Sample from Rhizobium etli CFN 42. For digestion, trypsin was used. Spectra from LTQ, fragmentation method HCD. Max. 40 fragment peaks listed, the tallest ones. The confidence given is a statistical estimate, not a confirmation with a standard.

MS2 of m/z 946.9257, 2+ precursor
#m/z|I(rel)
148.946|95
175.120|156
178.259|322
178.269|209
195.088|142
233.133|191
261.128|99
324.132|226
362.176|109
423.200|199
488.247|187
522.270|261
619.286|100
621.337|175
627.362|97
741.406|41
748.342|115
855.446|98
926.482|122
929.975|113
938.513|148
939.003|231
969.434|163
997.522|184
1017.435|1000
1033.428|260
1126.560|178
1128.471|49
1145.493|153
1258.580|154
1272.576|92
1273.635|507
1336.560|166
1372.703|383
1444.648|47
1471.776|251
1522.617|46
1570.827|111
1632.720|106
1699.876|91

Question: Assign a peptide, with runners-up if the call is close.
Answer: M[+15.9949]ITSGELQPGDEMPSER (0.99)

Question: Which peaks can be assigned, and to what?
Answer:
y9 1017.435
a2 233.133
y4 488.247
y1 175.120
y11 1258.580
b3 362.176
y15 1632.720
y5 619.286
b2 261.128
y13 1444.648
Apparently also in the isolation window: GHEVVVFEAANNPGGQIR (2+), giving b2 195.088, b3 324.132, b4 423.200, b5 522.270, b6 621.337, y6 627.362, y7 741.406, y8 855.446, y9 926.482, y10 997.522, y11 1126.560, y12 1273.635, y13 1372.703, y14 1471.776, y16 1699.876